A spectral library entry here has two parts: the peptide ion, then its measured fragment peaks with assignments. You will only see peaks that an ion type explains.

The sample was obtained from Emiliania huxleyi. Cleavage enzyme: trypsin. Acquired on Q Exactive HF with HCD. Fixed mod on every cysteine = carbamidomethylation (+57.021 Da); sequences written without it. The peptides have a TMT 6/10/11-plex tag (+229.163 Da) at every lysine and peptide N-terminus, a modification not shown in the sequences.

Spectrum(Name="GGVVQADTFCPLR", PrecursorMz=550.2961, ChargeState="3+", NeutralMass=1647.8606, mzs=[101.071,120.081,133.043,158.093,175.119,230.170,287.192,316.218,344.213,368.230,371.175,385.256,415.287,443.282,514.355,542.350,545.287,653.383,670.409,692.354,793.402], intensities=[92,282,72,41,252,523,45,41,244,80,39,199,391,999,61,355,139,42,97,71,52], ann=["Imm-Q","Imm-F","Imm-C(cam)","y1-NH3+","y1+","cleaved tag","b1+","a2+","b2+","y3-NH3+","internal CPL","y3+","a3+","b3+","a4+","b4+","y4+","b5-NH3+","b5+","y5+","y6+"])
P(correct): 0.99

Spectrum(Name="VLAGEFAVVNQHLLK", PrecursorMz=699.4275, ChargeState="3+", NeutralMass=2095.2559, mzs=[110.072,120.081,230.170,301.244,329.239,376.276,442.323,489.360,513.360,570.382,602.444,739.504,846.493,917.530,1016.599], intensities=[213,510,999,78,144,562,112,444,79,92,240,56,161,247,67], ann=["Imm-H","Imm-F","cleaved tag","a1+","b1+","y1+","b2+","y2+","b3+","b4+","y3+","y4+","b6+","b7+","b8+"])
P(correct): 0.99

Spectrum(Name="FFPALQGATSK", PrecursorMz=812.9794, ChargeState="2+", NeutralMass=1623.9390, mzs=[120.081,230.170,282.181,349.244,376.276,377.239,463.308,496.312,524.307,564.356,621.360,635.393,692.419,805.482,1101.646], intensities=[81,999,18,181,208,304,75,102,129,48,16,25,43,16,30], ann=["Imm-F","cleaved tag","internal PAL","a1+","y1+","b1+","y2+","a2+","b2+","y3+","b3+","y4+","y5+","b5+","y9+"])
P(correct): 0.99